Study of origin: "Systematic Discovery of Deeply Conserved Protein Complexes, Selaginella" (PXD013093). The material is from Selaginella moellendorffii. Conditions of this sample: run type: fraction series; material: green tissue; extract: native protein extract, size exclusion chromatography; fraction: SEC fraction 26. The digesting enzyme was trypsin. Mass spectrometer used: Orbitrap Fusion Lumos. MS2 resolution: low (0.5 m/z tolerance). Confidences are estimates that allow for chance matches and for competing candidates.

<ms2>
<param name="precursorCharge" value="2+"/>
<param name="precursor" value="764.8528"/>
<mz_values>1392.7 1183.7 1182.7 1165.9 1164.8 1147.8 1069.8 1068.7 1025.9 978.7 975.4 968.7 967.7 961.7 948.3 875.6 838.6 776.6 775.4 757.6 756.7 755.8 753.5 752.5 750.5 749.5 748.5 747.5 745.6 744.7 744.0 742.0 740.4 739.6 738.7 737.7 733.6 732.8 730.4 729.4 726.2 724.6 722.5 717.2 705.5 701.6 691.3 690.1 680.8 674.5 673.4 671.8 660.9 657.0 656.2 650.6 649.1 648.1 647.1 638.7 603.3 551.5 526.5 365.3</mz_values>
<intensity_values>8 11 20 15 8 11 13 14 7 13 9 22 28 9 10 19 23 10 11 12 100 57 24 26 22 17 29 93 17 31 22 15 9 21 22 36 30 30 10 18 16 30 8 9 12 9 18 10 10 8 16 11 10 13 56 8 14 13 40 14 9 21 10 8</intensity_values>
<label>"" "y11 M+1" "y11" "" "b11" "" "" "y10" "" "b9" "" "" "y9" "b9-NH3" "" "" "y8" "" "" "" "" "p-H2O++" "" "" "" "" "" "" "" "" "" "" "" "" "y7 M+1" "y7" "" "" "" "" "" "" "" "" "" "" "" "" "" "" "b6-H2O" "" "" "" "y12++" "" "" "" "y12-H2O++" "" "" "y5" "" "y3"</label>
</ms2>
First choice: FAQNTETGESVAM[+15.9949]K
P(correct): 0.99
PTMs: oxidation on M13
Molecular formula: C63H101N17O25S
Error: +2.3 ppm
Cleavages seen: 8 of 13
Neutral mass: 1527.691 Da
Order taken from the database: F1-A2, G8-E9, S10-V11, A12-K14